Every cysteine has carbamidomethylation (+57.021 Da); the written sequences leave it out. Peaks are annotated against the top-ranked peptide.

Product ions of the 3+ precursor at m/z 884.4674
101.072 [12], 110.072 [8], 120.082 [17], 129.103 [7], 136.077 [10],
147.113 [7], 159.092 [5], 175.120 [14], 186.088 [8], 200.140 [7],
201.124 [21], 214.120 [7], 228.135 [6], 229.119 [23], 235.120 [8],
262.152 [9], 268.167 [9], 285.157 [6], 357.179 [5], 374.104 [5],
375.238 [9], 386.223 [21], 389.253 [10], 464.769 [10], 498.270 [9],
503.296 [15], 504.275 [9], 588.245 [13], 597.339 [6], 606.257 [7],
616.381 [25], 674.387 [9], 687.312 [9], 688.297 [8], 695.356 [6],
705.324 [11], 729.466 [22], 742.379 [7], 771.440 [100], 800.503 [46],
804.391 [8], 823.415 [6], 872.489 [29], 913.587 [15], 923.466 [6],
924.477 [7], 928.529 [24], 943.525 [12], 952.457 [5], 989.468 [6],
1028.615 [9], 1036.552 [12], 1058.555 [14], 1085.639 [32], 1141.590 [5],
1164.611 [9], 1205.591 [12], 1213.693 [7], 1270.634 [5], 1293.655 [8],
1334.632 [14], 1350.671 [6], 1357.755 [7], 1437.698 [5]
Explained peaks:
Imm-Q	101.072
Imm-H	110.072
Imm-Y	136.077
y1	175.120
int(QG)	186.088
a2	201.124
b2	229.119
int(PH)	235.120
y2	262.152
int(GDIA)	357.179
y3	375.238
y4	503.296
y5	616.381
int(PHPSYL)	695.356
y6	729.466
y7	800.503
y8	913.587
b8	923.466
b8 iso1	924.477
y9	1028.615
b9	1036.552
y10	1085.639
b10	1164.611
y11	1213.693
b11	1293.655
b12	1350.671
y13	1357.755
b13	1437.698
Ranked matches:
1. DIIPHPSYLQEGSQGDIALLQLSR as its M+1 isotope 0.90
Monoisotopic mass: 2649.3762 Da; Share of listed intensity explained: 45%; Cleavages seen: 17 of 23; Protein's organism: Homo sapiens; Measured neutral mass: 2650.380 Da (M+1 peak); Order not shown by the fragments: D1-I2, I3-Y8

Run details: Origin (species): Homo sapiens. Conditions of this sample: material: saliva; clinical group: healthy; fraction: 4. Proteins were proteolysed with trypsin. Peptide fragmentation: HCD.